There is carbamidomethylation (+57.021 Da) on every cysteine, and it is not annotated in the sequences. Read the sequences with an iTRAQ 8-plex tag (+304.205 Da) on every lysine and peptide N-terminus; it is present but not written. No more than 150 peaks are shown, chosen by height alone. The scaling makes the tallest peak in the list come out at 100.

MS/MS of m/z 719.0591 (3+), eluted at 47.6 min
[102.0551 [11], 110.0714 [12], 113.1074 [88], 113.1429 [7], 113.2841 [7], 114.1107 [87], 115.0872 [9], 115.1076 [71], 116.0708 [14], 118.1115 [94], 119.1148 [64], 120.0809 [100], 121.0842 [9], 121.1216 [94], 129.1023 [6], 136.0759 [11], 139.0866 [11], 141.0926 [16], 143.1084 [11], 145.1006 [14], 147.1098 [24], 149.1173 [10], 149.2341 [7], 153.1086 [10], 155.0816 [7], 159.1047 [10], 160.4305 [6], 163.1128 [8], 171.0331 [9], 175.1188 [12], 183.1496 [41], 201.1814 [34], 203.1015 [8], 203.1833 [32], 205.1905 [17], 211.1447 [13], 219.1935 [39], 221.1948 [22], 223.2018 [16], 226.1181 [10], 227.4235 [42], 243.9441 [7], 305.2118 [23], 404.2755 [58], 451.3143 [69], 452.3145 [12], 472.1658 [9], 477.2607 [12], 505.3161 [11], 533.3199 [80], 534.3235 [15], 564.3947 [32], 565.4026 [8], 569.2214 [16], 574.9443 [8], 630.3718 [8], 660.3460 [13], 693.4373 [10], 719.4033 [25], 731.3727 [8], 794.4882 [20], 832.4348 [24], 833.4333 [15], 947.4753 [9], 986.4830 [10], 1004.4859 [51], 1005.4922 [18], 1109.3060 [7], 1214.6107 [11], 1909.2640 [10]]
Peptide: VEPSDN(+0.98)GPLFTELK, very high
Mods: deamidation on N6; Calculated monoisotopic mass: 2154.1670 Da; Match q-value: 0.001; Precursor neutral mass: 2154.155 Da
Fragment ions:
m/z 102.0551: Imm-E
m/z 113.1074: reporter ion
m/z 114.1107: reporter ion
m/z 115.1076: reporter ion
m/z 118.1115: reporter ion
m/z 119.1148: reporter ion
m/z 121.1216: reporter ion
m/z 305.2118: whole tag
m/z 404.2755: b1
m/z 451.3143: y1
m/z 452.3145: y1+i
m/z 472.1658: internal PSDN(+0.98)G
m/z 505.3161: a2
m/z 533.3199: b2
m/z 534.3235: b2+i
m/z 564.3947: y2
m/z 565.4026: y2+i
m/z 630.3718: b3
m/z 693.4373: y3
m/z 794.4882: y4
m/z 832.4348: b5
m/z 833.4333: b5+i
m/z 947.4753: b6
m/z 986.4830: b7-18
m/z 1004.4859: b7
m/z 1005.4922: b7+i
m/z 1214.6107: b9

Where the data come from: Species sampled: Capra hircus. Sample conditions: strain: Anhui white goat; material: ovary; itraq mix: prepubertal and pubertal ovaries. The protein sample was treated with trypsin for digestion. Acquisition instrument: Q Exactive HF.